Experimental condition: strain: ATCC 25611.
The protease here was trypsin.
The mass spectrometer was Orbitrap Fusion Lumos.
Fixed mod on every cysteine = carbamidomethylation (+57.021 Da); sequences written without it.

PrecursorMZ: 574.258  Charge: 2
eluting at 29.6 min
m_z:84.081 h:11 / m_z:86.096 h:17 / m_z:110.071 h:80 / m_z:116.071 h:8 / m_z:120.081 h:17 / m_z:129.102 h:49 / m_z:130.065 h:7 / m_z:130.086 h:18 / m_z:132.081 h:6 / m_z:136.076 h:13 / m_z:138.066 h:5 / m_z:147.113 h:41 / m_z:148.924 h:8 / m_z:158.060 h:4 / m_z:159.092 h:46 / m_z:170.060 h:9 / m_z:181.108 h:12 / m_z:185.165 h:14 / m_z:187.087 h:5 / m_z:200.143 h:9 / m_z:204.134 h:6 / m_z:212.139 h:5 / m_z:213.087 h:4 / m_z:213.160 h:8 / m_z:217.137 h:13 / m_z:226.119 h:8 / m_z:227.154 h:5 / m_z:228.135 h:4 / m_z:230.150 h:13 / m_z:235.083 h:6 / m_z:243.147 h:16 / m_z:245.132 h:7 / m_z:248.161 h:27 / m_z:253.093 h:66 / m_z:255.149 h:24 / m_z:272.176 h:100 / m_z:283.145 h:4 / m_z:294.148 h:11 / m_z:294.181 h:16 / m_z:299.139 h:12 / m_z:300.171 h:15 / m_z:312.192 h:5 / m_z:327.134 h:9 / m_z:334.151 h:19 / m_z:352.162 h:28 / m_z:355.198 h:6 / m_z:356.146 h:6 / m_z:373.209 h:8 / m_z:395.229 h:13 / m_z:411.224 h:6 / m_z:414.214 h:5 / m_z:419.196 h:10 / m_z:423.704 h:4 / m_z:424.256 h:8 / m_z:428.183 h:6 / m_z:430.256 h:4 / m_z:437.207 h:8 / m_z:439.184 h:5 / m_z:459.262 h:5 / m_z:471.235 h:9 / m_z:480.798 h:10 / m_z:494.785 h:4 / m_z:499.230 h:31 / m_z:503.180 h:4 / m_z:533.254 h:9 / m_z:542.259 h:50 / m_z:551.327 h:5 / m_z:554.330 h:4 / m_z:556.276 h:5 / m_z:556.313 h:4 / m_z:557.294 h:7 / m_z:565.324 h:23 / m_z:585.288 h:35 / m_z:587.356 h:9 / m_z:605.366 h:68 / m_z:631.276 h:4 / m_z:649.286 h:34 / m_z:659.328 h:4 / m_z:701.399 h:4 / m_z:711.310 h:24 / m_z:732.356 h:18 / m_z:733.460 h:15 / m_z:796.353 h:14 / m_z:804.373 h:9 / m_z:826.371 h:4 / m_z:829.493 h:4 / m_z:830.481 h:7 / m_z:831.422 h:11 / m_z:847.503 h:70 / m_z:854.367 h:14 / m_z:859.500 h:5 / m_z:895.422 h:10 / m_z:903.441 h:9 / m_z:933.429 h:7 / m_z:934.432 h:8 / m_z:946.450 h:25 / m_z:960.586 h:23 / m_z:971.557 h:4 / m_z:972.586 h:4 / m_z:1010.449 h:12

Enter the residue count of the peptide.
Residues: 9.

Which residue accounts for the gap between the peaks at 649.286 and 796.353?
Taking the difference yields 147.067, in agreement with phenylalanine (F), residue mass 147.068.

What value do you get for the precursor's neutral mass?
Subtract 1.00728 from the m/z and multiply the result by 2: 1146.501 Da.

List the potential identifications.
HDVFPDE(me)M(ox)K
Posterior probability: 90%
Not ruled out: none

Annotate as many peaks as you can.
84.081 (Imm-K-NH3), 110.071 (Imm-H), 120.081 (Imm-F), 129.102 (y(1)-H2O), 130.086 (y(1)-NH3), 147.113 (y(1)), 230.150 (y(2)-CH4SO), 235.083 (b(2)-H2O), 253.093 (b(2)), 294.148 (y(2)), 334.151 (b(3)-H2O), 352.162 (b(3)), 356.146 (internal-PDE(me)), 373.209 (y(3)-CH4SO), 419.196 (y(3)-H2O), 437.207 (y(3)), 471.235 (a(4)), 499.230 (b(4)), 503.180 (internal-PDE(me)M(ox)), 542.259 (parent-CH4SO²⁺), 585.288 (y(5)-CH4SO), 631.276 (y(5)-H2O), 649.286 (y(5)), 711.310 (b(6)), 732.356 (y(6)-CH4SO), 796.353 (y(6)), 826.371 (a(7)), 831.422 (y(7)-CH4SO), 854.367 (b(7)), 895.422 (y(7)), 946.450 (y(8)-CH4SO), 1010.449 (y(8))

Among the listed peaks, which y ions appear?
y1, y2, y3, y5, y6, y7 and y8.

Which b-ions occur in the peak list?
b2, b3, b4, b6 and b7.

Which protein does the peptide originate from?
Probable zinc protease pqqL (PI172_0425, A0AAD1BGP7), residues 288 to 296 (other genes whose proteins hold it: 13).